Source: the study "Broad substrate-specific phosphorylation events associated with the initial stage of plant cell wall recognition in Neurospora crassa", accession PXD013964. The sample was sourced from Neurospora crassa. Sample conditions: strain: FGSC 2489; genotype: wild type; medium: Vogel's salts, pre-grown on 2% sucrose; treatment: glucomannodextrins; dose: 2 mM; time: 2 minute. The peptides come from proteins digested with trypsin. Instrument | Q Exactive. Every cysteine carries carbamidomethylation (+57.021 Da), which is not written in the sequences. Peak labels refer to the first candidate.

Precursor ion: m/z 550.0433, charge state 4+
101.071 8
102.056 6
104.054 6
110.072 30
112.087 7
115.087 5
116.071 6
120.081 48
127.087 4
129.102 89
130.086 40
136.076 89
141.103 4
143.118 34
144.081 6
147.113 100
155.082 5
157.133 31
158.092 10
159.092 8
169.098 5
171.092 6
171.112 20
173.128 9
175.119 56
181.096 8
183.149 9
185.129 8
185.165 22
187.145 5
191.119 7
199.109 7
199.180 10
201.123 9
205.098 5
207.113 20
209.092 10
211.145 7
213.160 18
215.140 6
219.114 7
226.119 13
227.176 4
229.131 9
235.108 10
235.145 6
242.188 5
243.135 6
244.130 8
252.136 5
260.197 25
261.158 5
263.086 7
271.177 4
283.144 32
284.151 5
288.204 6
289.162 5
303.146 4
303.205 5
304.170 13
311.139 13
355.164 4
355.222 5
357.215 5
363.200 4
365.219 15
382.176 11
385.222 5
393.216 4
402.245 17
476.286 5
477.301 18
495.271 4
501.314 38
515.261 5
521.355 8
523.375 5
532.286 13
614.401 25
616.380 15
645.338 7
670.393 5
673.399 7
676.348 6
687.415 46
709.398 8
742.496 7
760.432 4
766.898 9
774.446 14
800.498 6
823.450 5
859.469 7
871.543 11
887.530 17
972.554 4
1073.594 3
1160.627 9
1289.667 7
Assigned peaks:
- 102.056: imm(E)
- 112.087: imm(R-NH3)
- 120.081: imm(F)
- 136.076: imm(Y)
- 143.118: a2
- 158.092: y1-NH3
- 171.112: b2
- 175.119: y1
- 289.162: y2
- 357.215: LDK internal
- 382.176: AYF internal
- 385.222: y3-NH3
- 402.245: y3
- 501.314: y4
- 614.401: y5
- 645.338: y11(2+)
- 676.348: y17(3+)
- 742.496: y6
- 766.898: y13(2+)
- 823.450: y14(2+)
- 972.554: y8
- 1073.594: y9
- 1160.627: y10
- 1289.667: y11
Assignment: VAYFALDKESTDDKIVLNR, firm, 99%
PTMs: none
Molecular formula: C98H157N25O32
Error: +0.7 ppm
Explained intensity: 32%
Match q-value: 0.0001
Order taken from the database: V1-A2, Y3-A5, D7-K8